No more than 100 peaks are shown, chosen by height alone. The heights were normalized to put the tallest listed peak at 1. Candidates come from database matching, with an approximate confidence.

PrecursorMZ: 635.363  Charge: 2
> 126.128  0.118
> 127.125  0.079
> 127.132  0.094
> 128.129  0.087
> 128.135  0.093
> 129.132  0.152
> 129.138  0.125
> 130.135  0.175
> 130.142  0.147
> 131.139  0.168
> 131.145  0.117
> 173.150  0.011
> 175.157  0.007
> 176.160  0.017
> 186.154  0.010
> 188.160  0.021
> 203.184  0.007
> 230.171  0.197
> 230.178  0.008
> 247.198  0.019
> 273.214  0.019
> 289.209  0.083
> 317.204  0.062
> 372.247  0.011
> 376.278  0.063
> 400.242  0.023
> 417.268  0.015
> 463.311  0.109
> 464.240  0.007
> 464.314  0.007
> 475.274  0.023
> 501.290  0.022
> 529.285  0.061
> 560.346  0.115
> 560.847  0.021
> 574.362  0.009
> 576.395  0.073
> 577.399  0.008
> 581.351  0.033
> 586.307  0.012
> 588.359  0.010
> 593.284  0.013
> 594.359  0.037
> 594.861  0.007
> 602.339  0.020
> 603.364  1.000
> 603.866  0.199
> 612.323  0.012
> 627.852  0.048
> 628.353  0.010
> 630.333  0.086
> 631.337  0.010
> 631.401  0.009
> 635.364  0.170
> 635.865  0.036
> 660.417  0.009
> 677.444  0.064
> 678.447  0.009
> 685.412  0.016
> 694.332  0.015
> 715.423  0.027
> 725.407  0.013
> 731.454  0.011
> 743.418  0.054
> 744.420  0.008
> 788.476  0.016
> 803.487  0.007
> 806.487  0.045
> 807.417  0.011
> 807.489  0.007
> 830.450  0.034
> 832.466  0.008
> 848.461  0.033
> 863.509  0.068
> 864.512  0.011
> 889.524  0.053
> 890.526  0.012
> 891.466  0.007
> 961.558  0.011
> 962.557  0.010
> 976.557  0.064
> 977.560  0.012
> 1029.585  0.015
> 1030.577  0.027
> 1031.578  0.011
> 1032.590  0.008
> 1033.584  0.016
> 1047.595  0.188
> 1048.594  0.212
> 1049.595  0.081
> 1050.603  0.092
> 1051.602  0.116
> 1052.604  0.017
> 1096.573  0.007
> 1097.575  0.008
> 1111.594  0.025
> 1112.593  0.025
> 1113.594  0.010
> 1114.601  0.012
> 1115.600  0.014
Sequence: [TMT6plex]-SM[Oxidation]ETISK[TMT6plex]
Chance of being right: 99%
PTMs: a TMT 6/10/11-plex tag on the N-terminus, oxidation on M2 and a TMT 6/10/11-plex tag on K7
Explained intensity: 70%
Measured neutral mass: 1268.711 Da
Order not shown by the fragments: none
Labelled peaks: 603.364 -> precursor-CH4SO²⁺; 603.866 -> precursor-CH4SO²⁺ iso1; 230.171 -> whole tag; 130.135 -> tag reporter; 635.364 -> precursor²⁺; 131.139 -> tag reporter; 129.132 -> tag reporter; 130.142 -> tag reporter; 129.138 -> tag reporter; 126.128 -> tag reporter; 131.145 -> tag reporter; 463.311 -> y2; 127.132 -> tag reporter; 128.135 -> tag reporter; 128.129 -> tag reporter; 630.333 -> b4-CH4SO; 289.209 -> a1; 127.125 -> tag reporter; 576.395 -> y3; 677.444 -> y4; 376.278 -> y1; 317.204 -> b1; 529.285 -> b3-CH4SO; 743.418 -> b5-CH4SO; 889.524 -> y6-CH4SO; 806.487 -> y5; 635.865 -> precursor²⁺ iso1; 830.450 -> b6-CH4SO; 400.242 -> b2-CH4SO; 788.476 -> y5-H2O; 694.332 -> b4; 593.284 -> b3; 890.526 -> y6-CH4SO iso1; 807.417 -> b5; 631.337 -> b4-CH4SO iso1; 678.447 -> y4 iso1; 660.417 -> y4-NH3; 577.399 -> y3 iso1; 744.420 -> b5-CH4SO iso1; 464.314 -> y2 iso1; 464.240 -> b2; 807.489 -> y5 iso1

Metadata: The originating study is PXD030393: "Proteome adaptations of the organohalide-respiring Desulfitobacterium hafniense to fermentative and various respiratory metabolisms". Species sampled: Desulfitobacterium hafniense DCB-2. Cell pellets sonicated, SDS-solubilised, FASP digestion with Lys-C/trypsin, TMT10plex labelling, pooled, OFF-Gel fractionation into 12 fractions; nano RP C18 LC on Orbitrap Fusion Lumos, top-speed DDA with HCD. Sample conditions: strain: DCB-2; material: cells; extract: OFF-Gel peptide fraction; fraction: 06. Enzyme: trypsin. Acquisition details: instrument Orbitrap Fusion Lumos, fragmentation HCD.